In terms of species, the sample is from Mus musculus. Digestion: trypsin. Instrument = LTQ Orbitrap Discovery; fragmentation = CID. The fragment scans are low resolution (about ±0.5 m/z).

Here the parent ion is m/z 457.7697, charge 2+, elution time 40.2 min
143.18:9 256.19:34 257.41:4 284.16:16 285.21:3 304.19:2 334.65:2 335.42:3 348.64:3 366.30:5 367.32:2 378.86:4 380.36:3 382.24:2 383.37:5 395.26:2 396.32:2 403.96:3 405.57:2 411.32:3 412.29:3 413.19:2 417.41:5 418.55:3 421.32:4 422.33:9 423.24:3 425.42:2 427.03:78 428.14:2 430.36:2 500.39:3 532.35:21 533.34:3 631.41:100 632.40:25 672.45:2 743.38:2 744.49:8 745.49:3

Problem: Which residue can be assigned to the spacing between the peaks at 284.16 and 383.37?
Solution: Spacing 99.21 -> valine (V), residue mass 99.07.

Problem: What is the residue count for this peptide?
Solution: 7 residues.

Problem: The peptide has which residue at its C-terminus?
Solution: R = arginine.

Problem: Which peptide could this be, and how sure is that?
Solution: (cam)-ILVDLER (85%); else something else (15%)

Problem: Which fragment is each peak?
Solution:
143.18  a1
256.19  a2
284.16  b2
304.19  y2
383.37  b3
417.41  y3
532.35  y4
533.34  y4 iso1
631.41  y5
632.40  y5 iso1
744.49  y6
745.49  y6 iso1

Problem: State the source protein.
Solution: Glycogen phosphorylase, muscle form (Pygm, Q9WUB3), residues 353 to 359.